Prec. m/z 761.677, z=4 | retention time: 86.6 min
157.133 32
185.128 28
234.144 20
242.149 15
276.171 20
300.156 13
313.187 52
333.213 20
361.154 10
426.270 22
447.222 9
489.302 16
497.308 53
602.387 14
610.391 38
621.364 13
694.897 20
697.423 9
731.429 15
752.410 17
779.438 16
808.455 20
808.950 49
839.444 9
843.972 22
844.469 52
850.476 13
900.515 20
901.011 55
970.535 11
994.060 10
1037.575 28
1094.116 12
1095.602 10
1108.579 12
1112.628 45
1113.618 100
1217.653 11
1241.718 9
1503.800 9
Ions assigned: 1113.618 y11, 901.011 y17^2, 497.308 b5, 844.469 y16^2, 313.187 b3, 808.950 y15^2, 610.391 b6, 157.133 a2, 185.128 b2, 1037.575 y20^2, 426.270 b4, 333.213 y3, 234.144 y2, 694.897 y13^2, 276.171 int FK, 752.410 y14^2, 489.302 y5, 242.149 int IQ, 731.429 y7, 602.387 y6, 300.156 int AID, 621.364 y12^2, 1094.116 y21^2, 1217.653 y23^2, 970.535 b9, 361.154 int ISC(+57.02), 1095.602 y11-18, 994.060 y19^2, 1241.718 y12, 697.423 b7, 1503.800 y14, 447.222 int AIDF, 839.444 b8-18
Peptide call: AIQLAISC(+57.02)LSSVLAIDFKPN(+0.98)GIEIGVVSK - 95%
Matched intensity: 84%
Backbone bonds with an ion: 21 of 28
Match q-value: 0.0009
Taxon: Drosophila melanogaster
Measured neutral mass: 3042.679 Da
Order taken from the database: A1-I2, S11-V12, P19-I22, G25-V26, S28-K29

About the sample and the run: The biological source of the sample is Drosophila melanogaster. Sample details: material: ovary; extract: streptavidin-enriched biotinylated peptides. Cleaved with trypsin. Spectra from Orbitrap Eclipse, fragmentation method HCD.